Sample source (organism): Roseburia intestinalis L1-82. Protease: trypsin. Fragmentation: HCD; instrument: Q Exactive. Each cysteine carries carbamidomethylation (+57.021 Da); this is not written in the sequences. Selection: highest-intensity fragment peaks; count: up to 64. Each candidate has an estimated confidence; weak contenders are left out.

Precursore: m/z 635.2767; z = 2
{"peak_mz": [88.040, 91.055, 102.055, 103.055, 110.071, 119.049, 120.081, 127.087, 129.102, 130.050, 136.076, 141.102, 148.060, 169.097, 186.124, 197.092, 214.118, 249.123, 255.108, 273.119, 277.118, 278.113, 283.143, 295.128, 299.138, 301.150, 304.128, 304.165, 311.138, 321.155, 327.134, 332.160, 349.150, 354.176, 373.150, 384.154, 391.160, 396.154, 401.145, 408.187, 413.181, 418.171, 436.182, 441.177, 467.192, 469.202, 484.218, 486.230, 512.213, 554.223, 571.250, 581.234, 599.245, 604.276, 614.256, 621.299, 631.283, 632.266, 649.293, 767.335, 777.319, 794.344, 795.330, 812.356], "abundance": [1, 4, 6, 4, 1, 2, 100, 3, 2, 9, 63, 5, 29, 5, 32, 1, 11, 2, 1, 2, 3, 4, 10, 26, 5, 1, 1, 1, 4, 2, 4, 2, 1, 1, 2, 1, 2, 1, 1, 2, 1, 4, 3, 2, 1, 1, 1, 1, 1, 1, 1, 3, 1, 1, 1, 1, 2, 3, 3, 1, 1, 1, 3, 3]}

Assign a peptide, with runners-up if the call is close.
1) NVSAGGYYYFE	99%

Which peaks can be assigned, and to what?
immonium F 120.081, immonium Y 136.076, a(2) 186.124, y(1) 148.060, y(2) 295.128, b(2) 214.118, b(3)-H2O 283.143, y(1)-H2O 130.050, immonium E 102.055, YY-CO internal 299.138, YF internal 311.138, GGY internal 278.113, YY internal 327.134, b(7) 649.293, y(2)-H2O 277.118, b(8)-NH3 795.330, b(7)-NH3 632.266, b(8) 812.356, GGYY internal 441.177, SAGG internal 273.119, b(7)-H2O 631.283, b(6) 486.230, a(7) 621.299, b(3) 301.150, b(2)-NH3 197.092, b(4)-H2O 354.176, AGGY internal 349.150, b(8)-H2O 794.344, GYY internal 384.154, b(6)-NH3 469.202

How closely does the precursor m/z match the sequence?
Taking 635.2748 as the calculated m/z, the error equals +3.1 ppm.

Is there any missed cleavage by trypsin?
None were missed.

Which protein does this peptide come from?
Peptidase, M56 family (RIL182_03227, C7G782), residues 460 to 470.